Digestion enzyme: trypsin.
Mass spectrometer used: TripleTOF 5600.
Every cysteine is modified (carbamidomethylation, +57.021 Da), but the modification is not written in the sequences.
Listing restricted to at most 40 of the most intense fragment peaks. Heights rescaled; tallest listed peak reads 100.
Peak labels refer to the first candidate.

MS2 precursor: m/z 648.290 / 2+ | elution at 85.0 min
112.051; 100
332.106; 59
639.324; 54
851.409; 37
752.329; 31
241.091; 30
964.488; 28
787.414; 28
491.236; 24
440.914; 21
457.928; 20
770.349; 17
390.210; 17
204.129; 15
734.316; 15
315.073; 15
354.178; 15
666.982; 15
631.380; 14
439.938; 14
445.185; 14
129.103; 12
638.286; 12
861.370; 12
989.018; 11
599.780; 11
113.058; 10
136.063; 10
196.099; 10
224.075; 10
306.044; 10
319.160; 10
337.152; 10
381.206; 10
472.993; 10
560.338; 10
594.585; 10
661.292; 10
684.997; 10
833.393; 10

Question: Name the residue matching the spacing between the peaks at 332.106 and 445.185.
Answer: Spacing 113.079 -> leucine or isoleucine (L/I), residue mass 113.084.

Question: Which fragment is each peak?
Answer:
- 129.10: y1-H2O
- 204.13: y2
- 315.07: b3-NH3
- 319.16: y3
- 332.11: b3
- 390.21: y4
- 445.19: b4
- 491.24: y5
- 638.29: y6
- 734.32: y7-H2O
- 752.33: y7
- 833.39: y8-H2O
- 851.41: y8
- 964.49: y9

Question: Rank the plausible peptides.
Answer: NGCIVNM[Oxidation]TADGK (prob. 99%)

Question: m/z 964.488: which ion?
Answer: The peak at m/z 964.488 belongs to y9, i.e. the last 9 residues (IVNMTADGK), charge 1+.

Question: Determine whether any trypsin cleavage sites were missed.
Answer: None.

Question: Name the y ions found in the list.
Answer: y2, y3, y4, y5, y6, y7, y8 and y9.